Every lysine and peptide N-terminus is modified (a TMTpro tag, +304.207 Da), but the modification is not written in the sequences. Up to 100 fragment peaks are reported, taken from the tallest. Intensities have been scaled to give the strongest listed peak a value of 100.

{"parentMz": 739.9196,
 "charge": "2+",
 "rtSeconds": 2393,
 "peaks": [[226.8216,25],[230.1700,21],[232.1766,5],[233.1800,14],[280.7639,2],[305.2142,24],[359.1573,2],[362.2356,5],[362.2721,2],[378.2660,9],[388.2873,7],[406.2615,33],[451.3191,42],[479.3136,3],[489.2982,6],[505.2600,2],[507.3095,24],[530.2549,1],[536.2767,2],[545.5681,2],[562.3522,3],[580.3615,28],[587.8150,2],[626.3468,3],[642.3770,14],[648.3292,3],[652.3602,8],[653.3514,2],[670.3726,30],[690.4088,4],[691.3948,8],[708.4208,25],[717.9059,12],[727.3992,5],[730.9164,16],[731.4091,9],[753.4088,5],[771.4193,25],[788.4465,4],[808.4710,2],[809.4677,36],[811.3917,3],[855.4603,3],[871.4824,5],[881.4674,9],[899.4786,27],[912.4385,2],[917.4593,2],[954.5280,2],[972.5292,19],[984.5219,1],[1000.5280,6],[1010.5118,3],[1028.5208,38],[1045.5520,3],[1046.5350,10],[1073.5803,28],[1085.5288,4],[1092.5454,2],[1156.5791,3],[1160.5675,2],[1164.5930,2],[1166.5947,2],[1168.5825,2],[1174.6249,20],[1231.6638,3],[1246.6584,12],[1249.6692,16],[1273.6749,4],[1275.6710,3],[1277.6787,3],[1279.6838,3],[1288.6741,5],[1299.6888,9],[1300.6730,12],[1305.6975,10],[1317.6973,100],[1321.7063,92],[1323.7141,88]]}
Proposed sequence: TTYTQEK
Certainty: almost certain, 99%
Close rivals: none in contention
Modifications: only the fixed ones; Chemical formula: C53[13C]14H109N11[15N]4O21; Monoisotopic mass: 1477.8274 Da; Backbone bonds with an ion: 6 of 6; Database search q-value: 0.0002; Protein: YdiY protein (ydiY, Q6MRC5); Taxon: Bdellovibrio bacteriovorus; Precursor neutral mass: 1477.825 Da; Residues whose order the peaks leave open: none
Fragment annotation:
305.2142: intact tag
359.1573: int. TQE
378.2660: a1
406.2615: b1
451.3191: y1
479.3136: a2
489.2982: b2-H2O
507.3095: b2
562.3522: y2-H2O
580.3615: y2
642.3770: a3
652.3602: b3-H2O
670.3726: b3
690.4088: y3-H2O
691.3948: y3-NH3
708.4208: y3
730.9164: parent-H2O 2+
731.4091: parent-NH3 2+
753.4088: b4-H2O
771.4193: b4
809.4677: y4
871.4824: a5
881.4674: b5-H2O
899.4786: b5
954.5280: y5-H2O
972.5292: y5
1000.5280: a6
1010.5118: b6-H2O
1028.5208: b6
1073.5803: y6

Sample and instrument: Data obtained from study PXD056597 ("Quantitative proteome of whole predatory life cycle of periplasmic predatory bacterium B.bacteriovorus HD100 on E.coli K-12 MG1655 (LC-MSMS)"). Sample: Bdellovibrio bacteriovorus HD100. Sample details: strain: HD100 and K-12 MG1655; material: cell pellet; genotype: wild type; medium: Ca/HEPES buffer. Proteins were subjected to digestion with trypsin. Instrument of acquisition: Orbitrap Fusion Lumos.